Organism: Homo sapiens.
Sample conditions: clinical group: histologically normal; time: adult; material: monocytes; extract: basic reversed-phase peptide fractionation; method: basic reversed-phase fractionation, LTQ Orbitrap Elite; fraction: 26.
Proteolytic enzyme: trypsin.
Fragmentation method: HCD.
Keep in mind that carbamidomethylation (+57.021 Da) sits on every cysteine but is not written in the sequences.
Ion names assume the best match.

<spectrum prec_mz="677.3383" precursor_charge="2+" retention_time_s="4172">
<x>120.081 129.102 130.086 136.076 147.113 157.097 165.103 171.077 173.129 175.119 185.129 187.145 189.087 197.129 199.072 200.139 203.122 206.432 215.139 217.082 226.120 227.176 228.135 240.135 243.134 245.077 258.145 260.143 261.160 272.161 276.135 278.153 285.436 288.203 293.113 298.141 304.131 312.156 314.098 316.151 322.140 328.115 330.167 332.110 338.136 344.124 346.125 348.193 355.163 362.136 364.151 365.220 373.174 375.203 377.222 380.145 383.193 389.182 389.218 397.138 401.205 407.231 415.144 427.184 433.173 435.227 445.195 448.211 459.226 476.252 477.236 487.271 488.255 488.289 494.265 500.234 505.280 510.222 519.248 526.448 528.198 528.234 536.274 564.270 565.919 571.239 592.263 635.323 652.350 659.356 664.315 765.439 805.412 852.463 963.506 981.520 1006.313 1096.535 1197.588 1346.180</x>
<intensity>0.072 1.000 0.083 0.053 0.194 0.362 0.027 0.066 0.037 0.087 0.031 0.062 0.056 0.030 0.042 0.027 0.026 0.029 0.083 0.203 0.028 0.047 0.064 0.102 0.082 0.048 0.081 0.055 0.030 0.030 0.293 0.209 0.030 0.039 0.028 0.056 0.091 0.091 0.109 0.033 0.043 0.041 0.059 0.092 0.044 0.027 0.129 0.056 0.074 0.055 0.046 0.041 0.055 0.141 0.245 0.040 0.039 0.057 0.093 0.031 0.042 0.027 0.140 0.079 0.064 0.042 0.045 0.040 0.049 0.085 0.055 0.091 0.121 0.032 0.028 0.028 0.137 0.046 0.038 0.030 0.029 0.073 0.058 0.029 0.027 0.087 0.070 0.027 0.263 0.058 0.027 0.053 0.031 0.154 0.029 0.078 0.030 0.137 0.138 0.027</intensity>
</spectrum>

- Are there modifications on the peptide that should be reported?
  Yes, it carries carbamylation on the N-terminus.

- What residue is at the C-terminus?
  Lysine (K).

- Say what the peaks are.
  y1 +K at 147.113 | y2 +M at 278.153 | y3 +V at 377.222 | y4 +Q at 505.280 | y5 +F at 652.350 | y6 +L at 765.439 | y7 +S at 852.463 | y9 +DE at 1096.535 | y10 +T at 1197.588 | b1 +(+43.01)-I at 157.097 | b2 +T at 258.145 | b3 +D at 373.174 | y1-NH3 at 130.086 | y2-H2O at 260.143 | y4-H2O at 487.271 | y4-NH3 at 488.255 | y5-NH3 at 635.323 | y8-H2O at 963.506 | b2-H2O at 240.135 | b3-H2O at 355.163 | b5-H2O at 571.239 | a1 at 129.102 | TD-CO internal at 189.087 | TD-H2O internal at 199.072 | QV-CO internal at 200.139 | TD internal at 217.082 | QV internal at 228.135 | DE internal at 245.077 | LF internal at 261.160 | FQ internal at 276.135 | ESL-H2O internal at 312.156 | DES-H2O internal at 314.098 | TDE-H2O internal at 328.115 | ESL internal at 330.167 | DES internal at 332.110 | TDE internal at 346.125 | SLF internal at 348.193 | FQV internal at 375.203 | LFQ internal at 389.218 | DESL internal at 445.195 | SLFQ internal at 476.252 | ESLF internal at 477.236 | LFQV internal at 488.289 | imm. F at 120.081

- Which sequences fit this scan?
  (+43.01)-ITDESLFQVMK [99%]